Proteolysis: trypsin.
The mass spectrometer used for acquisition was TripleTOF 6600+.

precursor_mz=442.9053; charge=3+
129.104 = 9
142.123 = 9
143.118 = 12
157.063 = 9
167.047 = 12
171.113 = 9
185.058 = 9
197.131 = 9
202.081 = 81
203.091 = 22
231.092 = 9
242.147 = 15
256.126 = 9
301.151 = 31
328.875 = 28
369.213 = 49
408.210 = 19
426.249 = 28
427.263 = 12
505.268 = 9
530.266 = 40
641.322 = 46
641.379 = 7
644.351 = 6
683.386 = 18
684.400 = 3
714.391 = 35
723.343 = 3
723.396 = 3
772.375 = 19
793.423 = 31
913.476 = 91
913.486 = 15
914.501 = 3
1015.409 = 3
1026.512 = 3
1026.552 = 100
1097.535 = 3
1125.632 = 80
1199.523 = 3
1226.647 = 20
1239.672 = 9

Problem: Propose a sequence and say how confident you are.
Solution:
- SNVITEEKPGPR	0.99

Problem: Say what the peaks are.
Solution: 185.058 b2-NH3 | 202.081 b2 | 301.151 b3 | 426.249 y4 | 505.268 y9-NH3^2 | 683.386 y6 | 913.476 y8 | 1026.552 y9 | 1125.632 y10 | 1239.672 y11

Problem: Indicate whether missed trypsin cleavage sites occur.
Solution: Zero.

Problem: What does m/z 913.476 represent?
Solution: That peak, m/z 913.476, is y8: the last 8 residues (TEEKPGPR), charge 1+.